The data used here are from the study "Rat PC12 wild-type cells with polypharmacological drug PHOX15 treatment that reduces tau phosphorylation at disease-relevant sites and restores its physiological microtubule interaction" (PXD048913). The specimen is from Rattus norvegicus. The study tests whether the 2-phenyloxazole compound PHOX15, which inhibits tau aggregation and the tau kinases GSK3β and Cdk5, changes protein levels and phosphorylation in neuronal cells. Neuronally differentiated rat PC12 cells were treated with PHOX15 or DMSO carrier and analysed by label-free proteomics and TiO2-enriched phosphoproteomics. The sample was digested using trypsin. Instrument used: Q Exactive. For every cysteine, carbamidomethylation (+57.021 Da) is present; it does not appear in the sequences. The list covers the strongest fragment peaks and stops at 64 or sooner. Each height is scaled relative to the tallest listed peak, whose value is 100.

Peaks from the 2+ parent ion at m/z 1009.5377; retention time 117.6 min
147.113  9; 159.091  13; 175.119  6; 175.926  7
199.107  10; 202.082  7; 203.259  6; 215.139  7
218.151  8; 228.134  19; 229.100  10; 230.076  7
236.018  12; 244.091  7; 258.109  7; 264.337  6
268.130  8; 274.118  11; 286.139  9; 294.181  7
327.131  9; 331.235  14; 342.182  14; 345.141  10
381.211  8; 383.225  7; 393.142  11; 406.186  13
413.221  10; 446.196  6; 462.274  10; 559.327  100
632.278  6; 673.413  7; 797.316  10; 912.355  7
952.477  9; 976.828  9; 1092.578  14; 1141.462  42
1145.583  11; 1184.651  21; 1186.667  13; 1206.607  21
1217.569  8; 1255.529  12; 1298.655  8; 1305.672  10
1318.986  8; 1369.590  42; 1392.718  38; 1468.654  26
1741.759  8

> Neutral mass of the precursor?
2017.061 Da, the result of (m/z minus 1.00728) times 2.

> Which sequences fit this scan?
LNSPTLSVNSEGFIPMLAK (prob. 99%)

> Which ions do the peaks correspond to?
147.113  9 y1; 159.091  13 ?; 175.119  6 ?; 175.926  7 ?
199.107  10 ?; 202.082  7 ?; 203.259  6 ?; 215.139  7 ?
218.151  8 y2; 228.134  19 b2; 229.100  10 ?; 230.076  7 ?
236.018  12 ?; 244.091  7 ?; 258.109  7 ?; 264.337  6 ?
268.130  8 internal SPT-H2O; 274.118  11 ?; 286.139  9 internal SPT; 294.181  7 ?
327.131  9 ?; 331.235  14 y3; 342.182  14 internal IPM; 345.141  10 ?
381.211  8 ?; 383.225  7 ?; 393.142  11 ?; 406.186  13 ?
413.221  10 internal PMLA; 446.196  6 ?; 462.274  10 y4; 559.327  100 y5
632.278  6 ?; 673.413  7 ?; 797.316  10 ?; 912.355  7 ?
952.477  9 ?; 976.828  9 ?; 1092.578  14 y10; 1141.462  42 ?
1145.583  11 ?; 1184.651  21 ?; 1186.667  13 ?; 1206.607  21 y11
1217.569  8 ?; 1255.529  12 ?; 1298.655  8 ?; 1305.672  10 y12
1318.986  8 ?; 1369.590  42 ?; 1392.718  38 y13; 1468.654  26 ?
1741.759  8 ?

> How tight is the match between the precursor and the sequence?
Error +2.7 ppm vs. calculated m/z 1009.5350.

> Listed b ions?
b2.

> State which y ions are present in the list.
y1, y2, y3, y4, y5, y10, y11, y12 and y13.